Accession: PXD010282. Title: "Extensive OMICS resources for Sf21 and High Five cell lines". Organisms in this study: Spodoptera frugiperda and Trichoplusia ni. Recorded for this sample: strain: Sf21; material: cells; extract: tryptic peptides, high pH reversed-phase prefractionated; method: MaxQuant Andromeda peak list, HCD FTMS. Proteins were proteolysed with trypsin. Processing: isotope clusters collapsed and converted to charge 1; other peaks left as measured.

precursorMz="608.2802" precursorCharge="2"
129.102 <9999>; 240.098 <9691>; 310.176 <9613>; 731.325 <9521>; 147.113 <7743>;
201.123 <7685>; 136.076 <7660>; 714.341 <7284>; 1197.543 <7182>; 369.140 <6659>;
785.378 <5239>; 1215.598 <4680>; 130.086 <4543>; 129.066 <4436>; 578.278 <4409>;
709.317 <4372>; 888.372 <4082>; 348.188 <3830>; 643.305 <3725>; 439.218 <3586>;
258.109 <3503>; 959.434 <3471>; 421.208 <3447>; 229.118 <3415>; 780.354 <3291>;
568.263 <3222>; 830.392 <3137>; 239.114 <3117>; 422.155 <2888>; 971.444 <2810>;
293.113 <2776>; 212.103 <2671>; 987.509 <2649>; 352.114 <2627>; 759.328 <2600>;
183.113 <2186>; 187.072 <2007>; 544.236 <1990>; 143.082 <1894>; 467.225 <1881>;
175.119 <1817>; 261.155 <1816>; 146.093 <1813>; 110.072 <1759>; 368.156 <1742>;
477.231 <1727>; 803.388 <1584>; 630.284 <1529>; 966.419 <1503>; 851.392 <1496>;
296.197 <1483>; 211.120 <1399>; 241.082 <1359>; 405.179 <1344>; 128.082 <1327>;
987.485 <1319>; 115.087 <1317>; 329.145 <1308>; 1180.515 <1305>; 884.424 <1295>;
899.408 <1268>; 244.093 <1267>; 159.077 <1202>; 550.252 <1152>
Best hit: QQEVYEEYK (confidence 0.99)
Modifications: none | Theoretical neutral mass: 1214.5455 Da | Mass error: +0.3 ppm | Share of listed intensity explained: 55% | Bond coverage: 7 of 8 | Organism: Spodoptera frugiperda | Observed mass: 1214.546 Da | Order not fixed by the main ion series: none
Fragment matches: 147.113 = y1, 310.176 = y2, 439.218 = y3, 568.263 = y4, 731.325 = y5, 830.392 = y6, 959.434 = y7, 129.102 = y1-18, 130.086 = y1-17, 421.208 = y3-18, 550.252 = y4-18, 239.114 = b2-18, 240.098 = b2-17, 368.156 = b3-18, 369.140 = b3-17, 467.225 = b4-18, 630.284 = b5-18, 759.328 = b6-18, 888.372 = b7-18, 201.123 = int. EV-28, 229.118 = int. EV, 258.109 = int. QE, 293.113 = int. YE, 422.155 = int. YEE, 136.076 = Imm-Y